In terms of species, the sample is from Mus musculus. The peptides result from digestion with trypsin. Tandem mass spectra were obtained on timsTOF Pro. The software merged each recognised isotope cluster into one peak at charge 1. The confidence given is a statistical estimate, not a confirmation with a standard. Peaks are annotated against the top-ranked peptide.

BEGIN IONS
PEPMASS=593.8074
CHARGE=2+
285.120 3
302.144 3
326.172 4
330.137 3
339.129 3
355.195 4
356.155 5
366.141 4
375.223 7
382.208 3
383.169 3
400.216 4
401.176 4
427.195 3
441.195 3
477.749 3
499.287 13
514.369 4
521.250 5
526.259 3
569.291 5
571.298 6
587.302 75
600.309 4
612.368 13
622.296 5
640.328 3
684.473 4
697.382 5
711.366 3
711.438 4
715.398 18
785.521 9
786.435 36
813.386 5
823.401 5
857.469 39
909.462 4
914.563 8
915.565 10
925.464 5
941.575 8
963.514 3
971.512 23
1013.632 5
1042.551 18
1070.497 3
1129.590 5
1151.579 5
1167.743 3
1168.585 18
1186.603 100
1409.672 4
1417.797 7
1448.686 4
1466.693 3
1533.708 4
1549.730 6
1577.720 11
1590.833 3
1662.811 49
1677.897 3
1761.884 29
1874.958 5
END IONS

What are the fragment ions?
375.223: y3 +LDK, 587.302: y5 +PD, 715.398: y6 +K, 786.435: y7 +A, 857.469: y8 +A, 971.512: y9 +N, 1042.551: y10 +A, 1129.590: y11 +S, 330.137: b4, 401.176: b5 +A, 600.309: b7 +AK, 925.464: b10 +PDL, 569.291: y5-H2O, 697.382: y6-H2O, 477.749: y9-NH3++, 383.169: b5-H2O, 302.144: a4, 1186.603: parent, 326.172: internal PDL, 441.195: internal PDLD

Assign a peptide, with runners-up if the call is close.
GSANAAKPDLDK
Conf.: firm

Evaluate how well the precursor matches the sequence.
A theoretical m/z of 593.8068 puts the error at +1.1 ppm.

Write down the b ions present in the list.
b4, b5, b7 and b10.

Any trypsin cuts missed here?
No site was missed.

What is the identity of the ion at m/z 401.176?
Peak at m/z 401.176, assigned b5: the first 5 residues (GSANA), charge 1+.